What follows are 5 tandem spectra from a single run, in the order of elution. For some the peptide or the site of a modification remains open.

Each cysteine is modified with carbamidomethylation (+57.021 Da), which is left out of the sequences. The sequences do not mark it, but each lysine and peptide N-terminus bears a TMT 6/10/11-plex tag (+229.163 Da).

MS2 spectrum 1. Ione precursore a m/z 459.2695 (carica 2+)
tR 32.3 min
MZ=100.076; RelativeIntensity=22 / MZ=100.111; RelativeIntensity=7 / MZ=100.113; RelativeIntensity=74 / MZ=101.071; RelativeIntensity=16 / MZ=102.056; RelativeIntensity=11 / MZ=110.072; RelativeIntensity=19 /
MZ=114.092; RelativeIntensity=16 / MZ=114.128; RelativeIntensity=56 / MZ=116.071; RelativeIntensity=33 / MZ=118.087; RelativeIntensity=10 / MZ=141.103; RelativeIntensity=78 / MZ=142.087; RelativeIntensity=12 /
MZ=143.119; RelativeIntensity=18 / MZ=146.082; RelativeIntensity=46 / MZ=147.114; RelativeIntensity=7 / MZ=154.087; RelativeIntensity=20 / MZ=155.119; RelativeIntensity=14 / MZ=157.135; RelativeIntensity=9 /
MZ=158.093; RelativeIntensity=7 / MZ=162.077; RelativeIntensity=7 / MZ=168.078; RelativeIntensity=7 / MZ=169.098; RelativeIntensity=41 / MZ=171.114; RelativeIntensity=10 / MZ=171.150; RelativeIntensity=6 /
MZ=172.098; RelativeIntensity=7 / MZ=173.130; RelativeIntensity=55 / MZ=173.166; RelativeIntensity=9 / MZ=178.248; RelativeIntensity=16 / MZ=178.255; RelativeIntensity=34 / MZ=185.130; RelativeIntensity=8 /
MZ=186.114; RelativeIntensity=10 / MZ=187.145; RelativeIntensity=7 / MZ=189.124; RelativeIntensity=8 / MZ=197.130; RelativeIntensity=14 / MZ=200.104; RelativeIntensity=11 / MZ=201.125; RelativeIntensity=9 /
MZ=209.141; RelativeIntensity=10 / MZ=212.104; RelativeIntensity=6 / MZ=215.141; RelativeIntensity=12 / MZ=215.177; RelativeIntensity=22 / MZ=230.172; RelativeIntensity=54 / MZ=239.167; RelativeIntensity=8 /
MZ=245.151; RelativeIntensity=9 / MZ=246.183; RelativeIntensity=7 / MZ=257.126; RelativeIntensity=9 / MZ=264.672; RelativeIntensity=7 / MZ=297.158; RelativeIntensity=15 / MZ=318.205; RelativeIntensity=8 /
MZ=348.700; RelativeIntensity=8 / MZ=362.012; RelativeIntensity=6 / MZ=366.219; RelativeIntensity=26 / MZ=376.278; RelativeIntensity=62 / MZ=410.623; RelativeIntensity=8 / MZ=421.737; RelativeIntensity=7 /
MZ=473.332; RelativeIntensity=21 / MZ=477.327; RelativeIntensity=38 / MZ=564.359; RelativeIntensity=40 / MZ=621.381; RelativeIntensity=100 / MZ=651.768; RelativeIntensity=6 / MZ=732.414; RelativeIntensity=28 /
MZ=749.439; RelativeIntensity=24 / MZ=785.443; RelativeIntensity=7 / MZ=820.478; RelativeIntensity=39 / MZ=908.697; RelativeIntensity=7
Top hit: none found

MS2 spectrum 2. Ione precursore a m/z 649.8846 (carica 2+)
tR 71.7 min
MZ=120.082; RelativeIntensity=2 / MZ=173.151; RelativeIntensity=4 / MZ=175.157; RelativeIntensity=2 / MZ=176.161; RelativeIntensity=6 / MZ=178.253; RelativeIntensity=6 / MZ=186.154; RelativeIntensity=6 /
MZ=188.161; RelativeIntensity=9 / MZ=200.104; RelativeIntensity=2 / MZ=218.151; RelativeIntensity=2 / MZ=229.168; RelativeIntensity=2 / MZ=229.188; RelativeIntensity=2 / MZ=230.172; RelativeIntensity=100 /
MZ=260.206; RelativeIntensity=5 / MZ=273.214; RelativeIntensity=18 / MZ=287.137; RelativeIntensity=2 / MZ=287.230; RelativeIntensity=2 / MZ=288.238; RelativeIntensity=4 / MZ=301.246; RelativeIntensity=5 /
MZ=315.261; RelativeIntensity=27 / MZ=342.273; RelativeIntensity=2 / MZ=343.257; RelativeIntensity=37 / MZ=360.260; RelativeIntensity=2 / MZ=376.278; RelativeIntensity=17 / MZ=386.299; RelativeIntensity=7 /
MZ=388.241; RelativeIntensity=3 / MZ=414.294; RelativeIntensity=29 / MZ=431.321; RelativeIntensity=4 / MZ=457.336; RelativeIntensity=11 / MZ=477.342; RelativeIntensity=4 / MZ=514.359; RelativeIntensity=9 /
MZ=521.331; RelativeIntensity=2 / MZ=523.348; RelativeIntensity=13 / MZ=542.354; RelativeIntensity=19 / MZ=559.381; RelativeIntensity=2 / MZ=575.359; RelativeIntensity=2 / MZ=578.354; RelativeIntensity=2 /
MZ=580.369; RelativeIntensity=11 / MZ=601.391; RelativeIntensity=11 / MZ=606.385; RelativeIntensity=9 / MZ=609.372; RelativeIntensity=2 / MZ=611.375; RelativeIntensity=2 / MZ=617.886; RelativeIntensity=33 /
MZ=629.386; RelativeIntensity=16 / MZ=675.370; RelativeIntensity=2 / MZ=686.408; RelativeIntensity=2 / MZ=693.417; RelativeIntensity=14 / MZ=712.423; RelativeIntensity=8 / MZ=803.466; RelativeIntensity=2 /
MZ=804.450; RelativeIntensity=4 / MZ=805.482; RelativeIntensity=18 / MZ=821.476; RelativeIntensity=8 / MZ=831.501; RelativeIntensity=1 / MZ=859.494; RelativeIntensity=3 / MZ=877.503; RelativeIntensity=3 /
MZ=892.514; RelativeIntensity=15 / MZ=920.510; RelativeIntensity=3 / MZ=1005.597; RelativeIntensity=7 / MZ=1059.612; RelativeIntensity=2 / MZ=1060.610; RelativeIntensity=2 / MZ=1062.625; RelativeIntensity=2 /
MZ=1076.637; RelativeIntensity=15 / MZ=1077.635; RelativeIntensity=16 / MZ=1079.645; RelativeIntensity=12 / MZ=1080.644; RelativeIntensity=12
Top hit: LAQSM(ox)FK
Confidence: 85%
Alternatives: none
Interpreted peaks:
MZ=120.082; RelativeIntensity=2; ann=imm F / MZ=173.151; RelativeIntensity=4; ann=? / MZ=175.157; RelativeIntensity=2; ann=? / MZ=176.161; RelativeIntensity=6; ann=? / MZ=178.253; RelativeIntensity=6; ann=? / MZ=186.154; RelativeIntensity=6; ann=? /
MZ=188.161; RelativeIntensity=9; ann=? / MZ=200.104; RelativeIntensity=2; ann=? / MZ=218.151; RelativeIntensity=2; ann=? / MZ=229.168; RelativeIntensity=2; ann=? / MZ=229.188; RelativeIntensity=2; ann=? / MZ=230.172; RelativeIntensity=100; ann=tag ion /
MZ=260.206; RelativeIntensity=5; ann=? / MZ=273.214; RelativeIntensity=18; ann=? / MZ=287.137; RelativeIntensity=2; ann=internal-AQS / MZ=287.230; RelativeIntensity=2; ann=? / MZ=288.238; RelativeIntensity=4; ann=? / MZ=301.246; RelativeIntensity=5; ann=? /
MZ=315.261; RelativeIntensity=27; ann=a1+ / MZ=342.273; RelativeIntensity=2; ann=? / MZ=343.257; RelativeIntensity=37; ann=b1+ / MZ=360.260; RelativeIntensity=2; ann=? / MZ=376.278; RelativeIntensity=17; ann=y1+ / MZ=386.299; RelativeIntensity=7; ann=a2+ /
MZ=388.241; RelativeIntensity=3; ann=? / MZ=414.294; RelativeIntensity=29; ann=b2+ / MZ=431.321; RelativeIntensity=4; ann=? / MZ=457.336; RelativeIntensity=11; ann=? / MZ=477.342; RelativeIntensity=4; ann=? / MZ=514.359; RelativeIntensity=9; ann=a3+ /
MZ=521.331; RelativeIntensity=2; ann=? / MZ=523.348; RelativeIntensity=13; ann=y2+ / MZ=542.354; RelativeIntensity=19; ann=b3+ / MZ=559.381; RelativeIntensity=2; ann=? / MZ=575.359; RelativeIntensity=2; ann=? / MZ=578.354; RelativeIntensity=2; ann=? /
MZ=580.369; RelativeIntensity=11; ann=? / MZ=601.391; RelativeIntensity=11; ann=a4+ / MZ=606.385; RelativeIntensity=9; ann=y3-CH4SO+ / MZ=609.372; RelativeIntensity=2; ann=? / MZ=611.375; RelativeIntensity=2; ann=b4-H2O+ / MZ=617.886; RelativeIntensity=33; ann=prec-CH4SO++ /
MZ=629.386; RelativeIntensity=16; ann=b4+ / MZ=675.370; RelativeIntensity=2; ann=? / MZ=686.408; RelativeIntensity=2; ann=? / MZ=693.417; RelativeIntensity=14; ann=y4-CH4SO+ / MZ=712.423; RelativeIntensity=8; ann=b5-CH4SO+ / MZ=803.466; RelativeIntensity=2; ann=? /
MZ=804.450; RelativeIntensity=4; ann=? / MZ=805.482; RelativeIntensity=18; ann=? / MZ=821.476; RelativeIntensity=8; ann=y5-CH4SO+ / MZ=831.501; RelativeIntensity=1; ann=? / MZ=859.494; RelativeIntensity=3; ann=b6-CH4SO+ / MZ=877.503; RelativeIntensity=3; ann=? /
MZ=892.514; RelativeIntensity=15; ann=y6-CH4SO+ / MZ=920.510; RelativeIntensity=3; ann=? / MZ=1005.597; RelativeIntensity=7; ann=? / MZ=1059.612; RelativeIntensity=2; ann=? / MZ=1060.610; RelativeIntensity=2; ann=? / MZ=1062.625; RelativeIntensity=2; ann=? /
MZ=1076.637; RelativeIntensity=15; ann=? / MZ=1077.635; RelativeIntensity=16; ann=? / MZ=1079.645; RelativeIntensity=12; ann=? / MZ=1080.644; RelativeIntensity=12; ann=?

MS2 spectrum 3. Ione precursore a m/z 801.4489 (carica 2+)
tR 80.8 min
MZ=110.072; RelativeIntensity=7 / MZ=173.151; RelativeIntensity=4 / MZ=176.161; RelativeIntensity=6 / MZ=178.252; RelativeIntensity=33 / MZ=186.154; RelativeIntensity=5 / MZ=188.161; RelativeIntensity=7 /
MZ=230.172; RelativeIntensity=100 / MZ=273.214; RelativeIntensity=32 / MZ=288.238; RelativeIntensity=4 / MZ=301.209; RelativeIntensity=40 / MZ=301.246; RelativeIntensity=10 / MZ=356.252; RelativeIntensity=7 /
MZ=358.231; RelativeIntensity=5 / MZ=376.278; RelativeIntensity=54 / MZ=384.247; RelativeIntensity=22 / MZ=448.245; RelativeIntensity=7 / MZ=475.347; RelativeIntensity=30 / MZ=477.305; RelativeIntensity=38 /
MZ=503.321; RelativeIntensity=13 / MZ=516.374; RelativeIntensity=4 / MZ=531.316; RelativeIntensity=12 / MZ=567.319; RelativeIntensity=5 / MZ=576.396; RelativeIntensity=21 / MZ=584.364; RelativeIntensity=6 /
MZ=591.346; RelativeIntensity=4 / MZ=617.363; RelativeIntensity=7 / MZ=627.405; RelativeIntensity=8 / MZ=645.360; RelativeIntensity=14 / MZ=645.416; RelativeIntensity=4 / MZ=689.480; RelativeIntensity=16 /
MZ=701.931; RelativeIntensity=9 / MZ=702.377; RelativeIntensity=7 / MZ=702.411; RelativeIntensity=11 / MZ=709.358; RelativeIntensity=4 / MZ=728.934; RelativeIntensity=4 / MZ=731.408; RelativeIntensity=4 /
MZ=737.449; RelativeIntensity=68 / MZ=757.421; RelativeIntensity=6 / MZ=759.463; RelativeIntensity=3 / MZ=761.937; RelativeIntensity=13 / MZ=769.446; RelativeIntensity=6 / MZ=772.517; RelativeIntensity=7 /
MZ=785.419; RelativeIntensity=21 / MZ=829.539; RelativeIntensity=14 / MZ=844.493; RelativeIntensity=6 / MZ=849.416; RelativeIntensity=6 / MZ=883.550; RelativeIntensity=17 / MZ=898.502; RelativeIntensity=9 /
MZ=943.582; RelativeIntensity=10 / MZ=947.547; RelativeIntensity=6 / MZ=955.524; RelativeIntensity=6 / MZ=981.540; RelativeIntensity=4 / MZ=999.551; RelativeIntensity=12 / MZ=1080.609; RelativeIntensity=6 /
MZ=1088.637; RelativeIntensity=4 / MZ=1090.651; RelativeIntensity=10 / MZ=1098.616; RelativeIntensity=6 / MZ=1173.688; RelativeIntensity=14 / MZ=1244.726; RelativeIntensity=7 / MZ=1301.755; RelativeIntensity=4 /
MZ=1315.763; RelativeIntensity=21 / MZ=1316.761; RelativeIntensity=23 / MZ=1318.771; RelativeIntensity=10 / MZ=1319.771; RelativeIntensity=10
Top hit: AM(ox)FNGM(ox)LTVK
Confidence: 90%
Alternatives: none
Interpreted peaks:
MZ=110.072; RelativeIntensity=7; ann=? / MZ=173.151; RelativeIntensity=4; ann=? / MZ=176.161; RelativeIntensity=6; ann=? / MZ=178.252; RelativeIntensity=33; ann=? / MZ=186.154; RelativeIntensity=5; ann=? / MZ=188.161; RelativeIntensity=7; ann=? /
MZ=230.172; RelativeIntensity=100; ann=tag ion / MZ=273.214; RelativeIntensity=32; ann=a1+ / MZ=288.238; RelativeIntensity=4; ann=? / MZ=301.209; RelativeIntensity=40; ann=b1+ / MZ=301.246; RelativeIntensity=10; ann=? / MZ=356.252; RelativeIntensity=7; ann=? /
MZ=358.231; RelativeIntensity=5; ann=? / MZ=376.278; RelativeIntensity=54; ann=y1+ / MZ=384.247; RelativeIntensity=22; ann=b2-CH4SO+ / MZ=448.245; RelativeIntensity=7; ann=b2+ / MZ=475.347; RelativeIntensity=30; ann=y2+ / MZ=477.305; RelativeIntensity=38; ann=? /
MZ=503.321; RelativeIntensity=13; ann=? / MZ=516.374; RelativeIntensity=4; ann=? / MZ=531.316; RelativeIntensity=12; ann=b3-CH4SO+ / MZ=567.319; RelativeIntensity=5; ann=a3+ / MZ=576.396; RelativeIntensity=21; ann=y3+ / MZ=584.364; RelativeIntensity=6; ann=? /
MZ=591.346; RelativeIntensity=4; ann=? / MZ=617.363; RelativeIntensity=7; ann=? / MZ=627.405; RelativeIntensity=8; ann=? / MZ=645.360; RelativeIntensity=14; ann=b4-CH4SO+ / MZ=645.416; RelativeIntensity=4; ann=? / MZ=689.480; RelativeIntensity=16; ann=y4+ /
MZ=701.931; RelativeIntensity=9; ann=? / MZ=702.377; RelativeIntensity=7; ann=b5-CH4SO+ / MZ=702.411; RelativeIntensity=11; ann=? / MZ=709.358; RelativeIntensity=4; ann=b4+ / MZ=728.934; RelativeIntensity=4; ann=? / MZ=731.408; RelativeIntensity=4; ann=? /
MZ=737.449; RelativeIntensity=68; ann=? / MZ=757.421; RelativeIntensity=6; ann=? / MZ=759.463; RelativeIntensity=3; ann=? / MZ=761.937; RelativeIntensity=13; ann=? / MZ=769.446; RelativeIntensity=6; ann=prec-CH4SO++ / MZ=772.517; RelativeIntensity=7; ann=y5-CH4SO+ /
MZ=785.419; RelativeIntensity=21; ann=? / MZ=829.539; RelativeIntensity=14; ann=y6-CH4SO+ / MZ=844.493; RelativeIntensity=6; ann=? / MZ=849.416; RelativeIntensity=6; ann=b6-CH4SO+ / MZ=883.550; RelativeIntensity=17; ann=? / MZ=898.502; RelativeIntensity=9; ann=? /
MZ=943.582; RelativeIntensity=10; ann=y7-CH4SO+ / MZ=947.547; RelativeIntensity=6; ann=? / MZ=955.524; RelativeIntensity=6; ann=? / MZ=981.540; RelativeIntensity=4; ann=? / MZ=999.551; RelativeIntensity=12; ann=? / MZ=1080.609; RelativeIntensity=6; ann=? /
MZ=1088.637; RelativeIntensity=4; ann=? / MZ=1090.651; RelativeIntensity=10; ann=y8-CH4SO+ / MZ=1098.616; RelativeIntensity=6; ann=? / MZ=1173.688; RelativeIntensity=14; ann=? / MZ=1244.726; RelativeIntensity=7; ann=? / MZ=1301.755; RelativeIntensity=4; ann=? /
MZ=1315.763; RelativeIntensity=21; ann=? / MZ=1316.761; RelativeIntensity=23; ann=? / MZ=1318.771; RelativeIntensity=10; ann=? / MZ=1319.771; RelativeIntensity=10; ann=?

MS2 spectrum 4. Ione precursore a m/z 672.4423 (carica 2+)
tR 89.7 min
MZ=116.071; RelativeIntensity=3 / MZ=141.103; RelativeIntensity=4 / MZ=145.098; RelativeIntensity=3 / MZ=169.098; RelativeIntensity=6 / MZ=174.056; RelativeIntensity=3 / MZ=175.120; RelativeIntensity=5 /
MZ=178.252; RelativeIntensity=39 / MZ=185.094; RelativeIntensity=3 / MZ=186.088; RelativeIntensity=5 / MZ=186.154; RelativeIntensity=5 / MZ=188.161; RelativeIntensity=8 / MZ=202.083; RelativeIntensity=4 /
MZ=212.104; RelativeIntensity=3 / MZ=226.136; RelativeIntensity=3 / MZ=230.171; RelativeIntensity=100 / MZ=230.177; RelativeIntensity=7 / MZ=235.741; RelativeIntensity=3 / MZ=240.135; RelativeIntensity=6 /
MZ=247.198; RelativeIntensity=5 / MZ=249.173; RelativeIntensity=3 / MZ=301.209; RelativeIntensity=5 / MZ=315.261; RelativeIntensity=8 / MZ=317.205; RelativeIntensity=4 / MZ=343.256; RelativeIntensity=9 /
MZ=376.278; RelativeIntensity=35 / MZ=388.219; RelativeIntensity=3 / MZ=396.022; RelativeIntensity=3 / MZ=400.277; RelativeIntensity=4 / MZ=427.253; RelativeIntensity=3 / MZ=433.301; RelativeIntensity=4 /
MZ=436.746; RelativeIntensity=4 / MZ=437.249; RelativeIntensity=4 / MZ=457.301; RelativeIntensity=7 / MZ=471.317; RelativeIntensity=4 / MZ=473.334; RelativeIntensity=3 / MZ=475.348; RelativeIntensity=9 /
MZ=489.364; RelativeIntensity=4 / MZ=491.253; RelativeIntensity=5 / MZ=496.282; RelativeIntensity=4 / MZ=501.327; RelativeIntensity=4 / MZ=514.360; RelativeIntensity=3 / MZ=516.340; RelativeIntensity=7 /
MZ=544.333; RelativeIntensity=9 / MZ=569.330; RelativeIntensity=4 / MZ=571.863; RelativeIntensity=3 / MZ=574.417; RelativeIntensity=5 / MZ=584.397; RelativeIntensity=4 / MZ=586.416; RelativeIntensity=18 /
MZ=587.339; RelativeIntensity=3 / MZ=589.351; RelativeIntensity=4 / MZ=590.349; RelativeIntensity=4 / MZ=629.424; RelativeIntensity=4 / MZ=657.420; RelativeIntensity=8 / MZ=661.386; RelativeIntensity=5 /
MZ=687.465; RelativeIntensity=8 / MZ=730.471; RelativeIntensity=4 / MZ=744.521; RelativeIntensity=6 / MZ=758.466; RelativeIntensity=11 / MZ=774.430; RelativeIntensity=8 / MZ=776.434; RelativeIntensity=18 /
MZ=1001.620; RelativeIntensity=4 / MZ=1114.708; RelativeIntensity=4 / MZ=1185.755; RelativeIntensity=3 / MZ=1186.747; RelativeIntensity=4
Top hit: no reliable match

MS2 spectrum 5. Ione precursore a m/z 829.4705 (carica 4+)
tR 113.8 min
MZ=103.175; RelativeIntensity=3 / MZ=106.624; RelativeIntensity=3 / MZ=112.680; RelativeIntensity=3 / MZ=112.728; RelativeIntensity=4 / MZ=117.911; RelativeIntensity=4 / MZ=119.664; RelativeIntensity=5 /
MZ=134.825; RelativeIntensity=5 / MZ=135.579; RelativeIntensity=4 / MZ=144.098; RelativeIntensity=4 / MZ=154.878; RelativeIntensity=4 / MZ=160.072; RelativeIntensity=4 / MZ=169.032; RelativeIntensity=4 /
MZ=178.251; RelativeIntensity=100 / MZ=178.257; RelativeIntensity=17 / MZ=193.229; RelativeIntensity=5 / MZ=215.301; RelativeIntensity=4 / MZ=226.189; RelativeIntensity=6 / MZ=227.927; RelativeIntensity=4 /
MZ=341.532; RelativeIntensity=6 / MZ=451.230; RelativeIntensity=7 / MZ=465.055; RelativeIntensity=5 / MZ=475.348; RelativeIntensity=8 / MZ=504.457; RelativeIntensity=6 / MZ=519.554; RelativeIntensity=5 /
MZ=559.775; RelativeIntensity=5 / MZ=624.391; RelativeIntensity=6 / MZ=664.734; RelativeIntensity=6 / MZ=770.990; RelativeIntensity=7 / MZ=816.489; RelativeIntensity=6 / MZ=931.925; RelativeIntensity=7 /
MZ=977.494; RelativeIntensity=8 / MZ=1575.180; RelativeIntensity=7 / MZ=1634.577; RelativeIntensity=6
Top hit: no confident match

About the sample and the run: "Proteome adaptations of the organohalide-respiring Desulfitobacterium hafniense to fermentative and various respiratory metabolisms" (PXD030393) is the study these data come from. The sample derives from Desulfitobacterium hafniense DCB-2. Sample details: strain: DCB-2; material: cells; extract: OFF-Gel peptide fraction; fraction: 12. Proteins were subjected to digestion with trypsin. Fragment spectra were generated by HCD and measured on Orbitrap Fusion Lumos.